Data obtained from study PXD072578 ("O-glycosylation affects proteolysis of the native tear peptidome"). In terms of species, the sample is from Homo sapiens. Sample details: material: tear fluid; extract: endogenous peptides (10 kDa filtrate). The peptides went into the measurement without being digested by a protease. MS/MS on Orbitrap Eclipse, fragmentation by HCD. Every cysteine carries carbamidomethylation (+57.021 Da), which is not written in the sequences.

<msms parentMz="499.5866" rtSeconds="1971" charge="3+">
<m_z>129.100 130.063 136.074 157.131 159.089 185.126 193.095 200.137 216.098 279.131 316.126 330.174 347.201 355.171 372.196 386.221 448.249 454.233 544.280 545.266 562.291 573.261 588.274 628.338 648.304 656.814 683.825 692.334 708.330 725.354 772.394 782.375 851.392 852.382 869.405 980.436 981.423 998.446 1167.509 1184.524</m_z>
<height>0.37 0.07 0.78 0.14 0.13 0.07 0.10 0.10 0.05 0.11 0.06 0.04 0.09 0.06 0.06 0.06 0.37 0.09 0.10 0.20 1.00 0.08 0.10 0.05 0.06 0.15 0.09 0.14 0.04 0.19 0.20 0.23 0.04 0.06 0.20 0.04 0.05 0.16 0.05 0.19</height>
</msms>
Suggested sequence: LAKWESGYNTRAT (almost certain, 99%)
Theoretical neutral mass: 1495.7419 Da
Source protein: Lysozyme C (LYZ, P61626)
Protein positions: 49-61
Taxon: Homo sapiens
Precursor neutral mass: 1495.738 Da
What each peak is: 136.074 Imm-Y; 157.131 a2; 159.089 Imm-W; 185.126 b2; 200.137 AK internal; 216.098 NT internal; 316.126 WE internal; 330.174 y3-NH3; 347.201 y3; 372.196 NTR internal; 448.249 y4; 544.280 y5-H2O; 545.266 y5-NH3; 562.291 y5; 628.338 b5; 648.304 y11-NH3²⁺; 656.814 y11²⁺; 683.825 y12-NH3²⁺; 692.334 y12²⁺; 708.330 y6-NH3; 725.354 y6; 772.394 b7; 782.375 y7; 851.392 y8-H2O; 852.382 y8-NH3; 869.405 y8; 980.436 y9-H2O; 981.423 y9-NH3; 998.446 y9; 1167.509 y10-NH3; 1184.524 y10